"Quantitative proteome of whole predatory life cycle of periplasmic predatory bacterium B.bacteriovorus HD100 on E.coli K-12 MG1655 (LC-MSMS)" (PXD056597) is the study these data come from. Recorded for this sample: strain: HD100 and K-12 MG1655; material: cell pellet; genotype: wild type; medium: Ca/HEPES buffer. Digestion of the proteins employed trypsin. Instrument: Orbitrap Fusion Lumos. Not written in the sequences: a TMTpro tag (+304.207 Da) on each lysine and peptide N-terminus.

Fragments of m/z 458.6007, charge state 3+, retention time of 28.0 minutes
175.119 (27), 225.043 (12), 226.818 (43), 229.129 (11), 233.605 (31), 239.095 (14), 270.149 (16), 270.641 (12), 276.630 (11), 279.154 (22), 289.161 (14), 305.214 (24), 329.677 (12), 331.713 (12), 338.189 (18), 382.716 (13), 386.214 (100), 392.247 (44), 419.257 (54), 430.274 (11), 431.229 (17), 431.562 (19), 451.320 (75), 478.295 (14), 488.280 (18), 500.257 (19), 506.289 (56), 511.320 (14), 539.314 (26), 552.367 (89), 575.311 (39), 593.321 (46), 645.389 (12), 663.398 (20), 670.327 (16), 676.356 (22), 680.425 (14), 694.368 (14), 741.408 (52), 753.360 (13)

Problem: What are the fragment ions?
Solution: 305.214 -> cleaved tag | 331.713 -> y(3)-H2O^2+ | 419.257 -> b(1) | 451.320 -> y(1) | 478.295 -> a(2) | 488.280 -> b(2)-H2O | 506.289 -> b(2) | 552.367 -> y(2) | 575.311 -> b(3)-H2O | 593.321 -> b(3) | 663.398 -> y(3)-NH3 | 676.356 -> b(4)-H2O | 680.425 -> y(3) | 694.368 -> b(4)

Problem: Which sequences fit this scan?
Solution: NSSTQTK
Assignment confidence: firm
Could also be: none found

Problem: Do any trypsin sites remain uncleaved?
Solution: Zero missed sites.